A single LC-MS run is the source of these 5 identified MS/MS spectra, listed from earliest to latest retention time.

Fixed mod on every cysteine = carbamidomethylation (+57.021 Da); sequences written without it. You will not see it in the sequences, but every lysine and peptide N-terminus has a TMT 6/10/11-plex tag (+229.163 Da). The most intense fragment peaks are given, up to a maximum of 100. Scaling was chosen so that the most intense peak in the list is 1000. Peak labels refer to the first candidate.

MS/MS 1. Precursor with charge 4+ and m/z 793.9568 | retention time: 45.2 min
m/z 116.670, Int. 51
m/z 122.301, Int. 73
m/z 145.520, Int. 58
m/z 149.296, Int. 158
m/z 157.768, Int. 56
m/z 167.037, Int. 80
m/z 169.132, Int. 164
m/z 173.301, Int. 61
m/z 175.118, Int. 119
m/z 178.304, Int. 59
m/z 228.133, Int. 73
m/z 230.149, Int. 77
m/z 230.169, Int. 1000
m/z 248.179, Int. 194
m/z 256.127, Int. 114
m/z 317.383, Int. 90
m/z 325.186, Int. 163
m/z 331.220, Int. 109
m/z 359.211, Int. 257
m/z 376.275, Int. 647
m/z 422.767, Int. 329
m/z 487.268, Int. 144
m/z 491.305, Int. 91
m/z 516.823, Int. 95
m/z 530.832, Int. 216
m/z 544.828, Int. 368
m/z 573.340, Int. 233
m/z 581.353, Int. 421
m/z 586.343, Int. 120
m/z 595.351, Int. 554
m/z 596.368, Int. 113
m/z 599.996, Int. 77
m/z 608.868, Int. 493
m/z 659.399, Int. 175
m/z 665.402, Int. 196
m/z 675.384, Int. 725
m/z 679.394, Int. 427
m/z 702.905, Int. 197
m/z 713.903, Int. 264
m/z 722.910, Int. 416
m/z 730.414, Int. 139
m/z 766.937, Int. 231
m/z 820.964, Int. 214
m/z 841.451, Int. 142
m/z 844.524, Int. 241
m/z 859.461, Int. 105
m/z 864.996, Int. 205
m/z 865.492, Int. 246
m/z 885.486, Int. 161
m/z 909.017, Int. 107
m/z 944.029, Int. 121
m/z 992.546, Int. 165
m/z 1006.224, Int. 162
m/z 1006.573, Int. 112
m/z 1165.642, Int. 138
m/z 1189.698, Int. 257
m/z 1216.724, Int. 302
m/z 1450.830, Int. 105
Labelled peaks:
376.275 → y1 +K
491.305 → y2 +D
675.384 → y4 +PS
516.823 → y5^2 +K
1216.724 → y7 +PS
608.868 → y7^2
702.905 → y9^2 +ST
766.937 → y10^2 +Q
864.996 → y12^2 +PV
944.029 → y14^2 +AS
992.546 → y15^2 +P
359.211 → b1 +E
487.268 → b2 +Q
844.524 → b3 +K
422.767 → b3^2
544.828 → b5^2 +PF
1189.698 → b6 +T
595.351 → b6^2
679.394 → b8^2 +PA
722.910 → b9^2 +S
820.964 → b11^2 +PV
586.343 → b6-H2O^2
713.903 → b9-H2O^2
331.220 → a1
228.133 → internal VQ
256.127 → internal PAS
325.186 → internal PVQ
230.169 → whole tag
865.492 → y12^2 M+1
Ranking:
#1 EQKPFTPASPVQSTPSKPSDK [0.99]
PTMs: only the fixed ones
Calculated mass: 3171.7951 Da
Mass error: +0.9 ppm
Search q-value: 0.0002
From protein: Calpastatin (Cast, P51125)

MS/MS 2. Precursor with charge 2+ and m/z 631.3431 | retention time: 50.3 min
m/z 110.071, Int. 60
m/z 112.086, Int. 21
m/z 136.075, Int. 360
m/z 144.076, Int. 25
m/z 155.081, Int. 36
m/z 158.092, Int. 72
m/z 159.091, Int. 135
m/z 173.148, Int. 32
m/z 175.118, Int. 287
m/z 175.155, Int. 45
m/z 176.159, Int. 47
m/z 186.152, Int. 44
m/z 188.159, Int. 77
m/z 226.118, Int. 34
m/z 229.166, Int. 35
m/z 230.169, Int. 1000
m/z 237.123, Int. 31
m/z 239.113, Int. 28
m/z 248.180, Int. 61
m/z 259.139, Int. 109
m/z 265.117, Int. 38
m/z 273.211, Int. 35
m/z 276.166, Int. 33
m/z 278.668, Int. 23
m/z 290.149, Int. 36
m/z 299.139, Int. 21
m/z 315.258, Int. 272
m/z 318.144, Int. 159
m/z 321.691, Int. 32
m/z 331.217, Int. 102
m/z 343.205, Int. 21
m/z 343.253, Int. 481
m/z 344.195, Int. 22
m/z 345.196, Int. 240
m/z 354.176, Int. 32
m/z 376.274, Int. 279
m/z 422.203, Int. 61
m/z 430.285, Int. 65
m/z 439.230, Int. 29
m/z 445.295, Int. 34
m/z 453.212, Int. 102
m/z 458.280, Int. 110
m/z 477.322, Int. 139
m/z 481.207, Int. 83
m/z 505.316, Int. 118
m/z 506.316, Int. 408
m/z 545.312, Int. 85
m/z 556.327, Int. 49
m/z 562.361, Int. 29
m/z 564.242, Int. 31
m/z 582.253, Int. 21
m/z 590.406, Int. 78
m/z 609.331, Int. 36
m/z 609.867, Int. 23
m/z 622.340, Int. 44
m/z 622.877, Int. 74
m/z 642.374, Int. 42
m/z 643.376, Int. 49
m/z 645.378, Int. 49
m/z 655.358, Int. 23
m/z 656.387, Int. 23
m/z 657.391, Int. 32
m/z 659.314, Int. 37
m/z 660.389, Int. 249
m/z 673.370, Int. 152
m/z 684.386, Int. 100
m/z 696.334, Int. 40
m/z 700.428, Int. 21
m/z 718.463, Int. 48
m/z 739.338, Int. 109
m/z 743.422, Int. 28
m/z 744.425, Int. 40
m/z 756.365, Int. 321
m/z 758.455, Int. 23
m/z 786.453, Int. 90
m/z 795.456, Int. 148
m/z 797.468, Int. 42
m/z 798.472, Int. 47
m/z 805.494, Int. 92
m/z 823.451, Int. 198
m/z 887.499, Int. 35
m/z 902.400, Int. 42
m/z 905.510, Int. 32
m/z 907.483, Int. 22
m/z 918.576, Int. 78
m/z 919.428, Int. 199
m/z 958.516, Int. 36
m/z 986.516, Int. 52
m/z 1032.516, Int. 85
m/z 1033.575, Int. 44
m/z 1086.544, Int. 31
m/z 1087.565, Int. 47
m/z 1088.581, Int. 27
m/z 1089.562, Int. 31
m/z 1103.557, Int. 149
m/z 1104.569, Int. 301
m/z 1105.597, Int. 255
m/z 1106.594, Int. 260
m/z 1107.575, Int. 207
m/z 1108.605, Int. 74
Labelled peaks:
175.118 → y1 +R
276.166 → y2 +T
439.230 → y3 +Y
659.314 → y5 +GY
756.365 → y6 +P
919.428 → y7 +Y
343.253 → b1 +L
506.316 → b2 +Y
660.389 → b4 +PG
823.451 → b5 +Y
986.516 → b6 +Y
1087.565 → b7 +T
158.092 → y1-NH3
259.139 → y2-NH3
422.203 → y3-NH3
739.338 → y6-NH3
902.400 → y7-NH3
642.374 → b4-H2O
315.258 → a1
795.456 → a5
958.516 → a6
622.340 → precursor-H2O^2
318.144 → internal YPG
481.207 → internal YPGY
582.253 → internal PGYYT
112.086 → imm. R-NH3
136.075 → imm. Y
230.169 → whole tag
Ranking:
#1 LYPGYYTR [0.99]
PTMs: only the fixed ones
Calculated mass: 1260.6706 Da
Mass error: +0.9 ppm
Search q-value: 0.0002
Probable second peptide in the scan: TPQQLWYTHEK (3+, m/z 630.35): y1 376.274, y2 505.316, b3 556.327, b4 684.386, y4 743.422, b5 797.468

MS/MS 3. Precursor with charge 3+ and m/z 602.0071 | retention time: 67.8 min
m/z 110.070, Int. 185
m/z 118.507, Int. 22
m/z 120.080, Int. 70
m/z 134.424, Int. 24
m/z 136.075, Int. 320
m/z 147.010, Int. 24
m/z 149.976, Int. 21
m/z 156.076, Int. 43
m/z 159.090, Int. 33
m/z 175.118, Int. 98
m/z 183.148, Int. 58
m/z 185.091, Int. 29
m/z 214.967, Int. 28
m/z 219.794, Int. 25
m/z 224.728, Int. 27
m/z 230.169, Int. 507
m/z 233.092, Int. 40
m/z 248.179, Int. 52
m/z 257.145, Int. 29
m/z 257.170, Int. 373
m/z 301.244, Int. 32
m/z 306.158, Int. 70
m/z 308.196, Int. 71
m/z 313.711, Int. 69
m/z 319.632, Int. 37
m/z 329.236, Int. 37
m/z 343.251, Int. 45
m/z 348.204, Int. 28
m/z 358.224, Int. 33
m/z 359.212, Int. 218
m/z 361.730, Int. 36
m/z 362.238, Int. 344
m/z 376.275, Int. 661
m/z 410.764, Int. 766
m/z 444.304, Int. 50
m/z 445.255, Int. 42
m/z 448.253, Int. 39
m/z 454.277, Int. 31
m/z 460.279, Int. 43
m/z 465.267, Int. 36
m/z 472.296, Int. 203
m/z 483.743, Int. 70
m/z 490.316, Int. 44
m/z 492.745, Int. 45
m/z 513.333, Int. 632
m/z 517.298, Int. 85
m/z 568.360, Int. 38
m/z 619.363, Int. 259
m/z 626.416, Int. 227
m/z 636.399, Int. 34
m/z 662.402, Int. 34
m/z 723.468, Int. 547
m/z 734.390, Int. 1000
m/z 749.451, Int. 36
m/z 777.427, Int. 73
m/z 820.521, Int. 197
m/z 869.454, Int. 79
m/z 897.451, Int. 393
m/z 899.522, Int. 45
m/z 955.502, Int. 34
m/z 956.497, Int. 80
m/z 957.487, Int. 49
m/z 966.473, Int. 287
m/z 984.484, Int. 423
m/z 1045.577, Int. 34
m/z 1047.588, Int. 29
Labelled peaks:
376.275 → y1 +K
513.333 → y2 +H
257.170 → y2^2
626.416 → y3 +L
313.711 → y3^2
723.468 → y4 +P
362.238 → y4^2
820.521 → y5 +P
410.764 → y5^2
454.277 → y6^2 +S
359.212 → b1 +E
472.296 → b2 +L
619.363 → b3 +F
734.390 → b4 +D
897.451 → b5 +Y
984.484 → b6 +S
966.473 → b6-H2O
444.304 → a2
869.454 → a5
185.091 → internal SP
308.196 → internal PPL
348.204 → internal PLH
445.255 → internal PPLH
110.070 → imm. H
120.080 → imm. F
136.075 → imm. Y
230.169 → whole tag
Ranking:
#1 ELFDYSPPLHK [0.99]
PTMs: only the fixed ones
Calculated mass: 1802.9973 Da
Mass error: +1.2 ppm
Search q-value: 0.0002
From protein: Bcl-2-associated transcription factor 1 (Bclaf1, Q8K019)

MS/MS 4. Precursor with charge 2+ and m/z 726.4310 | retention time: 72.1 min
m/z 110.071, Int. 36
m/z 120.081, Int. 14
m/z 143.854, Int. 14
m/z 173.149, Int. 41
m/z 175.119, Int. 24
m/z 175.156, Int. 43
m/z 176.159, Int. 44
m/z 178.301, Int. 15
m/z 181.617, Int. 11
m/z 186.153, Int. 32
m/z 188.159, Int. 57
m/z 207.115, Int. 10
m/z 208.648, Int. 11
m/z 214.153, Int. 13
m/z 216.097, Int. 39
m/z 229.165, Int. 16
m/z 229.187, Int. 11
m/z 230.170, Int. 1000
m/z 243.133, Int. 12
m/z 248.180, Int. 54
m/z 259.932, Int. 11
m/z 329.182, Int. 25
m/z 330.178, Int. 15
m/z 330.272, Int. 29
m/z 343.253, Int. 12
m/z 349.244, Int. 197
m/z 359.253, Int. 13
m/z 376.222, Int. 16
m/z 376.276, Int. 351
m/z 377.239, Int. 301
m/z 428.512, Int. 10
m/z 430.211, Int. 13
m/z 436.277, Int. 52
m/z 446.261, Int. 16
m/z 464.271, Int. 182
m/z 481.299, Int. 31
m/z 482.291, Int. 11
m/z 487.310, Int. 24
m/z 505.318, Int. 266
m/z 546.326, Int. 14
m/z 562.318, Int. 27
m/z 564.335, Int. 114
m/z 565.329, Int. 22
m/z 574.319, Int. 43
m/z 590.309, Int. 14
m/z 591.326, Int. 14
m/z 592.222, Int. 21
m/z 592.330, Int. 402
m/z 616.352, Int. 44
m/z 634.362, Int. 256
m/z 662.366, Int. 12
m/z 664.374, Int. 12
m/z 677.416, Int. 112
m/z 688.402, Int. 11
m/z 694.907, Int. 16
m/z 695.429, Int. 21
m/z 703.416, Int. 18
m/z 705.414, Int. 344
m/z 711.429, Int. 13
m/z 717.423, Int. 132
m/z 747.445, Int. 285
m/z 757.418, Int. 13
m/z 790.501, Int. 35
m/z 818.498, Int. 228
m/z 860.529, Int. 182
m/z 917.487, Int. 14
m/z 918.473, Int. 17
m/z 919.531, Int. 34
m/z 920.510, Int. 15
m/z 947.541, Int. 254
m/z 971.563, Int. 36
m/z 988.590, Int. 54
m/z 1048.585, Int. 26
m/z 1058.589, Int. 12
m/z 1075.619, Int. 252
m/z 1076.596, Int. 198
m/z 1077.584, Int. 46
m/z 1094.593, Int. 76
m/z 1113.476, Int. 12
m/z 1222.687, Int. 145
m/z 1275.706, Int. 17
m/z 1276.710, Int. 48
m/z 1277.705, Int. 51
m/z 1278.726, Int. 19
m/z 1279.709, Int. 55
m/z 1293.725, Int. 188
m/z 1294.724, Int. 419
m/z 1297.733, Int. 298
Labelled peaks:
376.276 → y1 +K
505.318 → y2 +E
634.362 → y3 +E
747.445 → y4 +L
860.529 → y5 +L
988.590 → y6 +Q
1075.619 → y7 +S
377.239 → b1 +F
464.271 → b2 +S
592.330 → b3 +Q
705.414 → b4 +L
818.498 → b5 +L
947.541 → b6 +E
359.253 → y1-NH3
487.310 → y2-H2O
616.352 → y3-H2O
971.563 → y6-NH3
446.261 → b2-H2O
574.319 → b3-H2O
349.244 → a1
436.277 → a2
564.335 → a3
677.416 → a4
790.501 → a5
717.423 → precursor-H2O^2
216.097 → internal SQ
243.133 → internal LE
329.182 → internal SQL
120.081 → imm. F
230.170 → whole tag
Ranking:
#1 FSQLLEEK [0.99]
PTMs: only the fixed ones
Calculated mass: 1450.8437 Da
Mass error: +2.6 ppm
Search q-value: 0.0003

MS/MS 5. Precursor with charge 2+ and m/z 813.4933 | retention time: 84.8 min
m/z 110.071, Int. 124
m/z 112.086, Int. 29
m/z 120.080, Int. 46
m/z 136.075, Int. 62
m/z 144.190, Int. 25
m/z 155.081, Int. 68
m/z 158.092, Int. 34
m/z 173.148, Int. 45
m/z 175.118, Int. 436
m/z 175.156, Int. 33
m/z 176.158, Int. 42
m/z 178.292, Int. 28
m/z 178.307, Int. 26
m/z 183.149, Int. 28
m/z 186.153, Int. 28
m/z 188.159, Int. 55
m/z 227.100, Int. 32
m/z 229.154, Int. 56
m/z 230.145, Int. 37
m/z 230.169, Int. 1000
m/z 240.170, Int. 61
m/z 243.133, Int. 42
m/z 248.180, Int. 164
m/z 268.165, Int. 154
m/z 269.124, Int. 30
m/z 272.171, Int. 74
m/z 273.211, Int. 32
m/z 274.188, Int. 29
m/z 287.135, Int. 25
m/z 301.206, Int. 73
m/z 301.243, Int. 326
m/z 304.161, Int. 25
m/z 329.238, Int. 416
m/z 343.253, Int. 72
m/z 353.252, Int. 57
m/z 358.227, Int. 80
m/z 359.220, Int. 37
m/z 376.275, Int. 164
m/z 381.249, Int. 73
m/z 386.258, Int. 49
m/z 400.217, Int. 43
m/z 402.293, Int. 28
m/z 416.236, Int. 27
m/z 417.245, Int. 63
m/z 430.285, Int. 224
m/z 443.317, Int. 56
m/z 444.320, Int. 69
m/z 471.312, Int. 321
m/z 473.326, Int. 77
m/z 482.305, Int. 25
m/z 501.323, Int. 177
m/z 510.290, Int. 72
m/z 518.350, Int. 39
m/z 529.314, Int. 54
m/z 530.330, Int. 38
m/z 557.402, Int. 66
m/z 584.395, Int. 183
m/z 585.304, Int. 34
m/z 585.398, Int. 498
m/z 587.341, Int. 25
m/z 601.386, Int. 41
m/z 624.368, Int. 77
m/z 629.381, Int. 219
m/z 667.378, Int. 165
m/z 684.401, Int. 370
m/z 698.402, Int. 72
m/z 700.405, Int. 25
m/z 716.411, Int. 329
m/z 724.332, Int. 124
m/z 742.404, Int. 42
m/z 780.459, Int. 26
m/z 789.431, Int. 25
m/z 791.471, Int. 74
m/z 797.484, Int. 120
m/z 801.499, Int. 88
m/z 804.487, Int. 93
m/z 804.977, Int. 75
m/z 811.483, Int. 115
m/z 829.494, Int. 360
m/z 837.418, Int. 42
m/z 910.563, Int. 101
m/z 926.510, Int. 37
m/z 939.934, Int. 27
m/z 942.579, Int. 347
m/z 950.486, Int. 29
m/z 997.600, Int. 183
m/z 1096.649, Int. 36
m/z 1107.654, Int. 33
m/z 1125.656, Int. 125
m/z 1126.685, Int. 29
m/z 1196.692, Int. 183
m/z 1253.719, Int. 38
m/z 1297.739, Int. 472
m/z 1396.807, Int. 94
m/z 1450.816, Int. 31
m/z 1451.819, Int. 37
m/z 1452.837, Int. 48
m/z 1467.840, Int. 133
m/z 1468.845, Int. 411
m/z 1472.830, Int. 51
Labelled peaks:
175.118 → y1 +R
304.161 → y2 +E
417.245 → y3 +L
530.330 → y4 +I
684.401 → y6 +PG
797.484 → y7 +I
910.563 → y8 +I
997.600 → y9 +S
1125.656 → y10 +Q
1196.692 → y11 +A
1297.739 → y12 +T
329.238 → b1 +V
430.285 → b2 +T
501.323 → b3 +A
629.381 → b4 +Q
716.411 → b5 +S
829.494 → b6 +I
942.579 → b7 +I
1096.649 → b9 +PG
158.092 → y1-NH3
287.135 → y2-NH3
400.217 → y3-NH3
667.378 → y6-NH3
780.459 → y7-NH3
1107.654 → y10-H2O
698.402 → b5-H2O
811.483 → b6-H2O
301.243 → a1
402.293 → a2
473.326 → a3
601.386 → a4
801.499 → a6
804.487 → precursor-H2O^2
804.977 → precursor-NH3^2
155.081 → internal PG
243.133 → internal LE
268.165 → internal IPG
381.249 → internal IIPG
510.290 → internal PGILE
112.086 → imm. R-NH3
230.169 → whole tag
Ranking:
#1 VTAQSIIPGILER [0.99]
PTMs: only the fixed ones
Calculated mass: 1624.9715 Da
Mass error: +0.3 ppm
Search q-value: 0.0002

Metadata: Species listed for the study: Homo sapiens and Mus musculus. The study identifies ubiquitination substrates of the E3 ligase TRIM2 with ubiquitin-specific proximity labelling and TMT proteomics in transfected HEK293-T cells, maps TMEM106B ubiquitination sites and interactors, and profiles the full proteome of wild type versus TRIM2/TRIM3 double knockout mouse stem cell-derived neurons. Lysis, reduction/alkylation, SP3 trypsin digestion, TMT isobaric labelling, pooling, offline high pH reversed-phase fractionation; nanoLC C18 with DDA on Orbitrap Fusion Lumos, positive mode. Sample conditions: method: TMT isobaric labelling, high pH reversed-phase fractionation, nanoLC-MS/MS DDA; fraction: fraction 3. Digestion: trypsin. Dissociation method: HCD.